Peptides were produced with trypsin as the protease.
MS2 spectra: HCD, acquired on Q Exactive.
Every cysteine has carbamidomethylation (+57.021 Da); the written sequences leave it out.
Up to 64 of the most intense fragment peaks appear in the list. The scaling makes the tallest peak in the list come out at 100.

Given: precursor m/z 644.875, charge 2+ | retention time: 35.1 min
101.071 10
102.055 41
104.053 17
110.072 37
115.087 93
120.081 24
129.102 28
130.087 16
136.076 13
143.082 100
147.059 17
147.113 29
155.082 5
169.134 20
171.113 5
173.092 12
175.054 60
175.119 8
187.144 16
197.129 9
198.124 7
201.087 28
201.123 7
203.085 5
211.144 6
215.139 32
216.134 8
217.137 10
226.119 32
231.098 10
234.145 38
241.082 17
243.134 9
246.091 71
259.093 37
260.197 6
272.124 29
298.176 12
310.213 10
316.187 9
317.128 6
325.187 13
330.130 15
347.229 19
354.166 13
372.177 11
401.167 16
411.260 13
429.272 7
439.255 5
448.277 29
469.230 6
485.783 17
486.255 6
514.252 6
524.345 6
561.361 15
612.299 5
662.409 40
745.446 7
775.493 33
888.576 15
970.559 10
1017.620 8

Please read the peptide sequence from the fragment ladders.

With a charge of 2+, the precursor at m/z 644.875 amounts to 1287.735 Da as a neutral molecule.

y series read C-terminus first; origin at water plus a proton (19.018):
y1 147.113: +128.095 = K
y2 234.145: +87.032 = S
y3 347.229: +113.084 = L/I
y4 448.277: +101.048 = T
y5 561.361: +113.084 = L/I
y6 662.409: +101.048 = T
y7 775.493: +113.084 = L/I
y8 888.576: +113.083 = L/I
y9 1017.620: +129.044 = E
What remains between the final y ion and the whole peptide (MH+)? 271.12 = a gap that fits D + R (order open)

Start at 1.007 (a proton) and follow the b series from the N-terminus:
b2 143.082: +142.075 = a gap consistent with A + A
b3 272.124: +129.042 = E
b4 401.167: +129.043 = E
b5 514.252: +113.085 = L/I

Sequence with mass gaps: (142.075 Da)EELLTLTLSK. I and L are not distinguished.

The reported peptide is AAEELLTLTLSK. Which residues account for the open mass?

142.075 = AA (calculated 142.074)
Its calculated mass is 1287.729 Da, and the precursor gives 1287.735.

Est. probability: 99%
Annotation:
b2	143.082
a2	115.087
imm E	102.055
y6	662.409
y2	234.145
y7	775.493
y4	448.277
b3	272.124
y1	147.113
y1-H2O	129.102
y3	347.229
y1-NH3	130.087
b4	401.167
internal AEE	330.130
y5	561.361
y8	888.576
internal EEL-H2O	354.166
internal TLT-H2O	298.176
internal EEL	372.177
internal TLT	316.187
y2-H2O	216.134
y9	1017.620
internal LTLT	429.272
a5	486.255
b5	514.252